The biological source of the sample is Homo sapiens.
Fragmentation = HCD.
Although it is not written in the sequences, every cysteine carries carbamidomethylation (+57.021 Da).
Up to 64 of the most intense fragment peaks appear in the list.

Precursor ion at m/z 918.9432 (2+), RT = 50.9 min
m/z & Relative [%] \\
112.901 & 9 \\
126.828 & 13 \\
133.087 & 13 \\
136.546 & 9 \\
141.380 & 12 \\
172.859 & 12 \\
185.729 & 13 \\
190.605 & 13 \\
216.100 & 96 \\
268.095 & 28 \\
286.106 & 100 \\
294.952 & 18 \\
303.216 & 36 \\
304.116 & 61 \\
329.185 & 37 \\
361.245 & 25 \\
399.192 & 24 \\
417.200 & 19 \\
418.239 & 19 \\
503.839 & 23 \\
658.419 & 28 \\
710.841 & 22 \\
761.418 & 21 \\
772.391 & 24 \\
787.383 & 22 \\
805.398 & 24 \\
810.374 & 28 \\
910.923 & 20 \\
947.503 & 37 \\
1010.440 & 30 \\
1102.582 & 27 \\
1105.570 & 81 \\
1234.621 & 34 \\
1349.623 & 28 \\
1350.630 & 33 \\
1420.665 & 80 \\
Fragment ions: 303.216 y2+, 418.239 y3+, 761.418 y6+, 947.503 y7+, 1105.570 y9+, 1234.621 y10+, 1349.623 y11+, 1420.665 y12+, 710.841 y12++, 304.116 b3+, 417.200 b4+, 286.106 b3-H2O+, 399.192 b4-H2O+, 1350.630 y11+ 13C
Best hit: DSTIADEGTWTLEDRK, probability 99%
Modifications: none | Formula: C77H121N21O31 | Explained intensity: 53% | Source protein: NudC domain-containing protein 2 (NUDCD2, Q8WVJ2) | Residues: 68-83 | Measured neutral mass: 1835.872 Da